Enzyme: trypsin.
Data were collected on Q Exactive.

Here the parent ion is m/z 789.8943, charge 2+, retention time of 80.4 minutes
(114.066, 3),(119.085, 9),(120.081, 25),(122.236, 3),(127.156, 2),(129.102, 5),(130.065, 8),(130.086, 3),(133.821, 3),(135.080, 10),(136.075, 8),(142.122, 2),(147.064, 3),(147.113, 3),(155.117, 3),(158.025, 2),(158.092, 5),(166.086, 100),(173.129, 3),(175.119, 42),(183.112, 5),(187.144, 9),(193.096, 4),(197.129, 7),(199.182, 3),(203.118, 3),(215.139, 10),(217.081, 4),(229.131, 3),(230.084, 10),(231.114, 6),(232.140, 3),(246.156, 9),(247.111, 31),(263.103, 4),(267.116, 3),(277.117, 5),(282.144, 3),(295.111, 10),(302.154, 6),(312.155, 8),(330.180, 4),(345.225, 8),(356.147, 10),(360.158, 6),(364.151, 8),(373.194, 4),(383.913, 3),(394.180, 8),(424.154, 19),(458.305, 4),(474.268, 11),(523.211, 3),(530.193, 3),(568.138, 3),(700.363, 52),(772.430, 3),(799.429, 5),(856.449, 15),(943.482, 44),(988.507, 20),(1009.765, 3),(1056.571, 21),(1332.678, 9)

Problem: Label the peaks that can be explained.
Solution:
700.363 → y6
943.482 → y9
175.119 → y1
247.111 → b2
120.081 → immonium F
1056.571 → y10
424.154 → int(M(+15.99)FE)
856.449 → y8
474.268 → y4
356.147 → int(PEE)
295.111 → int(M(+15.99)F)
1332.678 → y12
246.156 → y2
345.225 → y3
394.180 → b3
197.129 → int(VP)
277.117 → int(FE)
799.429 → y7
183.112 → b2-CH4SO
158.092 → y1-NH3
330.180 → b3-CH4SO
267.116 → int(M(+15.99)F-CO)
229.131 → y2-NH3

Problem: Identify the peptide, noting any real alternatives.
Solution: VM(+15.99)FEISGVPEEVAR [99%]